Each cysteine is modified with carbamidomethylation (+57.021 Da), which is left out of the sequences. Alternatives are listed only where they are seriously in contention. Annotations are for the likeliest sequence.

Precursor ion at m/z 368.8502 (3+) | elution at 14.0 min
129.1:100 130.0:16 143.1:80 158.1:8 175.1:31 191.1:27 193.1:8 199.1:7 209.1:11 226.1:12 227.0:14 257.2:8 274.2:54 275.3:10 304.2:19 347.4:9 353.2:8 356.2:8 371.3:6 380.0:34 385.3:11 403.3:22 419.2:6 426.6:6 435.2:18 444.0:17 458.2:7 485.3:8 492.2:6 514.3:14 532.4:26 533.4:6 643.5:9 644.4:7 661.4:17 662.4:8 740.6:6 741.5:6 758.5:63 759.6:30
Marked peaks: 175.1: y1 +R; 274.2: y2 +V; 403.3: y3 +E; 532.4: y4 +E; 661.4: y5 +E; 758.5: y6 +P; 380.0: y6 2+; 444.0: y7 2+ +K; 347.4: b3 +SMK; 257.2: y2-NH3; 385.3: y3-H2O; 741.5: y6-NH3; 191.1: a2; 533.4: y4 iso1; 662.4: y5 iso1; 759.6: y6 iso1
Peptide: SMKPEEEVR
Reliability: 99%
Competing matches: none
Elemental formula: C45H77N13O17S; Precursor error: +0.6 ppm; Bonds covered: 7 of 8; Neutral mass: 1103.529 Da; Order not shown by the fragments: S1-M2

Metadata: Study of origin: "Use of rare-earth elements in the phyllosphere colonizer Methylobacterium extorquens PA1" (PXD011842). Species: Methylorubrum extorquens PA1. Experimental condition: strain: PA1; material: bacterial cells. Peptides were generated by digestion with trypsin. Instrument: Orbitrap Fusion; fragmentation: HCD. Low-resolution MS/MS; allow 0.5 m/z on fragment masses.